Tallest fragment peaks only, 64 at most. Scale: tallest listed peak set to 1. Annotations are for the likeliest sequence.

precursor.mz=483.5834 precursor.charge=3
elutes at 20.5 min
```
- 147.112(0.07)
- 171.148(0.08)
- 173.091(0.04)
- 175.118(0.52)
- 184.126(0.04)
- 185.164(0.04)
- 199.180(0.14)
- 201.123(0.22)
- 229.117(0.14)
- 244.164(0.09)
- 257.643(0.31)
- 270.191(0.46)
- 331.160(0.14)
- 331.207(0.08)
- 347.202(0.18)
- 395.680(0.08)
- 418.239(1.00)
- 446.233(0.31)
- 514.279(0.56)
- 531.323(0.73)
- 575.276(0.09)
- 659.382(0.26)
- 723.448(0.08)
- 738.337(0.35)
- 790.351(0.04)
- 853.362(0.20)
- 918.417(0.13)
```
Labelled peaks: 175.12 [y1], 347.20 [y3], 418.24 [y4], 531.32 [y5], 659.38 [y6], 270.19 [b2], 184.13 [b3 2+], 514.28 [b4], 257.64 [b4 2+], 331.16 [b5 2+], 790.35 [b6], 395.68 [b6 2+], 918.42 [b7], 173.09 [int. AT]
Putative peptide: RLPM[Oxidation]M[Oxidation]EQIAATR (confident, 99%)
PTMs: oxidation on M4 and oxidation on M5; Calculated mass: 1447.7276 Da; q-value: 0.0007; Measured neutral mass: 1447.728 Da; Order not shown by the fragments: R1-L2, A10-T11

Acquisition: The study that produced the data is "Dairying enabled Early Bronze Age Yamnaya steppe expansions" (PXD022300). Ancient dental calculus from individuals of the western Eurasian steppe, from the Eneolithic to the Late Bronze Age, was analysed by shotgun palaeoproteomics. The aim was to detect dietary milk proteins and their animal source, and to test whether dairying began at the start of the Early Bronze Age. Each run is one individual's calculus extract. Sample details: organism: Homo sapiens; material: dental calculus (ancient). The protease here was trypsin. Spectra were acquired on Q Exactive HF.